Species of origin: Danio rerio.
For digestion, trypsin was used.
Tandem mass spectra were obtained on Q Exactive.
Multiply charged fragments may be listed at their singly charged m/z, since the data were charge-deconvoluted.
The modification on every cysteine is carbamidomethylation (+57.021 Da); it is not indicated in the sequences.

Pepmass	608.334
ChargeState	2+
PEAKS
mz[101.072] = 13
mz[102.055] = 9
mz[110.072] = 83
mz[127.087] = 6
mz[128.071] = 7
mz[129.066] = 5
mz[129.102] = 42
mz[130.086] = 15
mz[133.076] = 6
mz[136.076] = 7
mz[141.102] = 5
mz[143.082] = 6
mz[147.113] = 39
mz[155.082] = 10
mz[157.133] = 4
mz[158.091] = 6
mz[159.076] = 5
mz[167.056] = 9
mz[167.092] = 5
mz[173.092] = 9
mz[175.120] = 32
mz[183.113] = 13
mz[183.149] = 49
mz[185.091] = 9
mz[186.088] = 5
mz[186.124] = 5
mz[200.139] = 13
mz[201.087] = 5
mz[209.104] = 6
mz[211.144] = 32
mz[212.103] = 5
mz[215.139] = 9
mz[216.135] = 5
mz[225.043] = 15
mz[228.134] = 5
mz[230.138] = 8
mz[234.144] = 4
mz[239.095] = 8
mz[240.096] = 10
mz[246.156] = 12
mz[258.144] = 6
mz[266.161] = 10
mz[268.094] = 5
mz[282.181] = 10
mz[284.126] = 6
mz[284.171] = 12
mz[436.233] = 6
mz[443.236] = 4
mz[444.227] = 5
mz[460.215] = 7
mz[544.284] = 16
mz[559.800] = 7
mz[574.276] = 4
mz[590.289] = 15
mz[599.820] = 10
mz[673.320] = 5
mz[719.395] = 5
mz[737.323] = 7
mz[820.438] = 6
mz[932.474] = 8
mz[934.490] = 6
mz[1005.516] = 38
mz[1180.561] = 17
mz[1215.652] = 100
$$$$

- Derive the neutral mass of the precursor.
  1214.653 Da, calculated as (m/z − 1.00728) × 2.

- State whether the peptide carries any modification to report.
  None.

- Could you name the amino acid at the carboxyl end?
  Lysine (K).

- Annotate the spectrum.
  110.072 imm. H, 129.102 y1-H2O, 130.086 y1-NH3, 147.113 y1, 183.149 a2, 211.144 b2, 266.161 y2-H2O, 282.181 b3, 284.171 y2, 436.233 int(HANI), 559.800 y10++, 599.820 precursor-NH3++, 719.395 y6, 820.438 y7, 934.490 y8, 1005.516 y9, 1215.652 precursor

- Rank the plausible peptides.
  PLANTHANIHK (confidence 0.99)

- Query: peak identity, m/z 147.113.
  Peak m/z 147.113 -> y1: the last residue (K), charge 1+.

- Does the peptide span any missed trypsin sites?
  Zero missed sites.

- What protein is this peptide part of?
  Myoglobin (mb, Q6VN46), residues 84 to 94.